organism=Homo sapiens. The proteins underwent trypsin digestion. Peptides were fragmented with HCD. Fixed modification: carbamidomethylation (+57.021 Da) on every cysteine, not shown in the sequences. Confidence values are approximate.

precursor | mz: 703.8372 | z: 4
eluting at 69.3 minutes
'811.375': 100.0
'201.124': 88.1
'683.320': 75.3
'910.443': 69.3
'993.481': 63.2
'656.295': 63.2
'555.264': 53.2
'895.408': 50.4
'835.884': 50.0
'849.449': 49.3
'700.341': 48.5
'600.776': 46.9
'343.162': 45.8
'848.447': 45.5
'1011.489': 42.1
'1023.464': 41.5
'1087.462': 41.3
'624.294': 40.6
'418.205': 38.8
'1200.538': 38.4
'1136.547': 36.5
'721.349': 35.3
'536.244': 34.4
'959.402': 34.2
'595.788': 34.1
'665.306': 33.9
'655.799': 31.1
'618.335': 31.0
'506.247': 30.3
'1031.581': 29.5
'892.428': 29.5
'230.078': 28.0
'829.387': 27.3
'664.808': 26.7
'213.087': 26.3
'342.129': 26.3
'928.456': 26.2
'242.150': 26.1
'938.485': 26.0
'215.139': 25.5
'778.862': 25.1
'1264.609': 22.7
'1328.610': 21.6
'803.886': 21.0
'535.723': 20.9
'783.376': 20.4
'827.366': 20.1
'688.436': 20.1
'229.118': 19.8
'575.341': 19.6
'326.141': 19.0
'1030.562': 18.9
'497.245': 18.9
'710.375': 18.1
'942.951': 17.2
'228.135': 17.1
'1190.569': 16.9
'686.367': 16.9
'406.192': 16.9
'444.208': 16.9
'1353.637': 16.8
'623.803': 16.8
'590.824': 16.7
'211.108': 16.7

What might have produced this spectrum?
EVTSHFQVTLNDIQLQM[+15.9949]EQHNER (prob. 0.99)

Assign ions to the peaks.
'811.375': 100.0 b7-H2O
'201.124': 88.1 a2
'683.320': 75.3 y5
'910.443': 69.3 b8-H2O
'993.481': 63.2 ?
'656.295': 63.2 y10-NH3 2+
'555.264': 53.2 y4
'895.408': 50.4 y7-CH4SO
'835.884': 50.0 y13 2+
'849.449': 49.3 ?
'700.341': 48.5 ?
'600.776': 46.9 y9 2+
'343.162': 45.8 internal LND
'848.447': 45.5 ?
'1011.489': 42.1 b9-H2O
'1023.464': 41.5 y8-CH4SO
'1087.462': 41.3 y8
'624.294': 40.6 ?
'418.205': 38.8 y3
'1200.538': 38.4 y9
'1136.547': 36.5 y9-CH4SO
'721.349': 35.3 y11 2+
'536.244': 34.4 b5-H2O
'959.402': 34.2 y7
'595.788': 34.1 ?
'665.306': 33.9 y10 2+ iso1
'655.799': 31.1 y10-H2O 2+
'618.335': 31.0 ?
'506.247': 30.3 b9-H2O 2+
'1031.581': 29.5 ?
'892.428': 29.5 y14 2+
'230.078': 28.0 internal ND
'829.387': 27.3 b7
'664.808': 26.7 y10 2+
'213.087': 26.3 ?
'342.129': 26.3 ?
'928.456': 26.2 b8
'242.150': 26.1 internal IQ
'938.485': 26.0 ?
'215.139': 25.5 internal TL
'778.862': 25.1 y12 2+
'1264.609': 22.7 y10-CH4SO
'1328.610': 21.6 y10
'803.886': 21.0 y13-CH4SO 2+
'535.723': 20.9 y8-NH3 2+
'783.376': 20.4 ?
'827.366': 20.1 y13-NH3 2+
'688.436': 20.1 ?
'229.118': 19.8 b2
'575.341': 19.6 ?
'326.141': 19.0 ?
'1030.562': 18.9 ?
'497.245': 18.9 ?
'710.375': 18.1 ?
'942.951': 17.2 y15 2+
'228.135': 17.1 internal QV
'1190.569': 16.9 ?
'686.367': 16.9 ?
'406.192': 16.9 b7-H2O 2+
'444.208': 16.9 internal TLND
'1353.637': 16.8 b12-H2O
'623.803': 16.8 ?
'590.824': 16.7 ?
'211.108': 16.7 b2-H2O

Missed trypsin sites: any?
Zero missed sites.

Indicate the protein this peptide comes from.
Alpha-taxilin (TXLNA, P40222), residues 272 to 294.

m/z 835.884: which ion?
You are looking at y13 2+ at m/z 835.884, which corresponds to the last 13 residues (NDIQLQMEQHNER), charge 2+.

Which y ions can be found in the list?
y3, y4, y5, y7, y8, y9, y10, y11, y12, y13, y14 and y15.